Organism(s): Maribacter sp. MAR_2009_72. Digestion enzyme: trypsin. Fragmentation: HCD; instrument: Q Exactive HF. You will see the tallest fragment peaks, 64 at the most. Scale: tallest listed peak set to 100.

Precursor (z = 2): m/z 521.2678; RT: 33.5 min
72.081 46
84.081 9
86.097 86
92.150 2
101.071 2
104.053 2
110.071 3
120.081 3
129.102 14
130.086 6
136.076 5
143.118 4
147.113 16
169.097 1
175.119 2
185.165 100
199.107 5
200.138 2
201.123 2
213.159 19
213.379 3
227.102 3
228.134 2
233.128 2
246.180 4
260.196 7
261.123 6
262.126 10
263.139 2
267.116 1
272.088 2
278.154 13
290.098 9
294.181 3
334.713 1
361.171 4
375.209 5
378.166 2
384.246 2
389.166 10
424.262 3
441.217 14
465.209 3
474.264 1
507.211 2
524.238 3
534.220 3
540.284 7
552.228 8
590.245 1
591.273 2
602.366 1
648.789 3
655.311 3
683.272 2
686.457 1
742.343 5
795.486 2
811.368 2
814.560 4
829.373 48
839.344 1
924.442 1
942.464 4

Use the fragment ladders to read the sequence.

The precursor is at m/z 521.2678, its charge is 2+, and its neutral mass is 1040.521 Da.

y series from the C-terminal end, starting value H2O + H+ (19.018):
y1 147.113: +128.095 = K
y2 278.154: +131.041 = M
y3 441.217: +163.063 = Y
y4 540.284: +99.067 = V
y5 655.311: +115.027 = D
y6 742.343: +87.032 = S
y7 829.373: +87.030 = S
y8 942.464: +113.091 = L/I
Going from the last y ion to the whole peptide (MH+): 99.06 = V

The spectrum is assigned to VISSDVYMK, calculated mass 1040.521 Da. Caveat: nothing in these steps tells L from I.

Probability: 99%
Peak assignments:
immonium V	72.081
immonium K-NH3	84.081
immonium L/I	86.097
immonium M	104.053
y1-H2O	129.102
y1-NH3	130.086
immonium Y	136.076
y1	147.113
a2	185.165
int IS	201.123
b2	213.159
y2-NH3	261.123
int VY	263.139
int SSD-H2O	272.088
y2	278.154
int SSD	290.098
int DVY	378.166
int SSDV	389.166
y3	441.217
y4	540.284
y5	655.311
y6	742.343
y7-H2O	811.368
y7	829.373
y8-H2O	924.442
y8	942.464